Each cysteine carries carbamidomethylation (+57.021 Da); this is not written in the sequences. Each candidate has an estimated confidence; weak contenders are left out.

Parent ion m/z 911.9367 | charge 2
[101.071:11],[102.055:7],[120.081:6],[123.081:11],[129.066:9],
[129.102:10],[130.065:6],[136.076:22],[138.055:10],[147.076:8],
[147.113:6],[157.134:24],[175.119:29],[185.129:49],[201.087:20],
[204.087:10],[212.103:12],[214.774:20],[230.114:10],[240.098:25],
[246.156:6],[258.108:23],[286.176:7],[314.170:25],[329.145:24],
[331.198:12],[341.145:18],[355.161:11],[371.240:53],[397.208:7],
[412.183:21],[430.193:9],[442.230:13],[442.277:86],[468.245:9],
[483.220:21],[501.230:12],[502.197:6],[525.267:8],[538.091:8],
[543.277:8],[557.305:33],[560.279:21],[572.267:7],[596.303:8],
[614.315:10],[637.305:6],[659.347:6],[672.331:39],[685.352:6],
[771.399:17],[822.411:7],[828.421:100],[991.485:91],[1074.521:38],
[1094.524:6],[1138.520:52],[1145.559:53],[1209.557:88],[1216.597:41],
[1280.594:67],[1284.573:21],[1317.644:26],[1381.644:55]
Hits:
  IAEQTAAM[Oxidation]YGVDDAPVR (confidence 0.99)
Modifications: oxidation on M8
Theoretical neutral mass: 1821.8567 Da
Share of listed intensity explained: 80%
Bond coverage: 14 of 16
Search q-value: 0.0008
Observed mass: 1821.859 Da
Order not fixed by the main ion series: I1-A2, P15-V16
Interpreted peaks:
  101.071 immonium Q
  102.055 immonium E
  136.076 immonium Y
  157.134 a2
  175.119 y1
  185.129 b2
  201.087 int AE
  212.103 int QT-H2O
  230.114 int QT
  240.098 int EQ-H2O
  258.108 int EQ
  286.176 a3
  314.170 b3
  329.145 int AEQ
  371.240 y3
  430.193 int AEQT
  442.230 b4
  442.277 y4
  525.267 b5-H2O
  543.277 b5
  557.305 y5
  596.303 b6-H2O
  614.315 b6
  672.331 y6
  685.352 b7
  771.399 y7
  828.421 y8
  991.485 y9
  1074.521 y10-CH4SO
  1138.520 y10
  1145.559 y11-CH4SO
  1209.557 y11
  1216.597 y12-CH4SO
  1280.594 y12
  1317.644 y13-CH4SO
  1381.644 y13

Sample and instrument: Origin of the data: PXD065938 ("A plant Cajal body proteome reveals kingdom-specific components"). Source organism: Nicotiana benthamiana. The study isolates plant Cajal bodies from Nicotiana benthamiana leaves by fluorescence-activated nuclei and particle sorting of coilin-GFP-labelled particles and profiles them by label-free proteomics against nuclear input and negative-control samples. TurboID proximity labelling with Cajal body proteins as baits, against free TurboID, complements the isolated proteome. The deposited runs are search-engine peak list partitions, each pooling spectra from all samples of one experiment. Recorded for this sample: material: leaf; extract: streptavidin-enriched biotinylated proteins; treatment: biotin labelling; method: Q Exactive HF, top7; pooled peak list. The protease here was trypsin. Fragments with a clear isotope pattern were recalculated as singly charged ions.